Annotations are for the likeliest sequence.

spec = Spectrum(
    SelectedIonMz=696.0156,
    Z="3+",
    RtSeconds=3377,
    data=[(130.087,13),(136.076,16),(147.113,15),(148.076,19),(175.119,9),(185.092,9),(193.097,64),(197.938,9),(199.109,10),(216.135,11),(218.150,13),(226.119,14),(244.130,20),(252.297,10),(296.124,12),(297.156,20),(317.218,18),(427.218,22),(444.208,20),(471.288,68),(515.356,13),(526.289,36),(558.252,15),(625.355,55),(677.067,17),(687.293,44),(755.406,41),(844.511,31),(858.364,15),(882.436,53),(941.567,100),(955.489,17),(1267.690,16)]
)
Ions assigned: y1 = 147.113 | y2 = 218.150 | y3 = 317.218 | y5 = 515.356 | y8 = 844.511 | y9 = 941.567 | y9(2+) = 471.288 | b2 = 244.130 | b4 = 444.208 | b5 = 558.252 | b6 = 687.293 | b8 = 858.364 | y1-NH3 = 130.087 | y13-H2O = 1267.690 | b2-H2O = 226.119 | b3-H2O = 297.156 | a2 = 216.135 | int(PS) = 185.092 | int(TP) = 199.109 | int(PSEI) = 427.218 | int(PSEIV) = 526.289 | int(PSEIVV) = 625.355
Candidates, best first:
1. [Carbamidomethyl]-VSAENENGEGTPSEIVVVAK (prob. 75%)
Precursor neutral mass: 2085.025 Da

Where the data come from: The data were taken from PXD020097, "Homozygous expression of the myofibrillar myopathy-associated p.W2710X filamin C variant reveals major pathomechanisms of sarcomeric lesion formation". Organism of origin: Mus musculus. The peptides result from digestion with trypsin. Run on Q Exactive.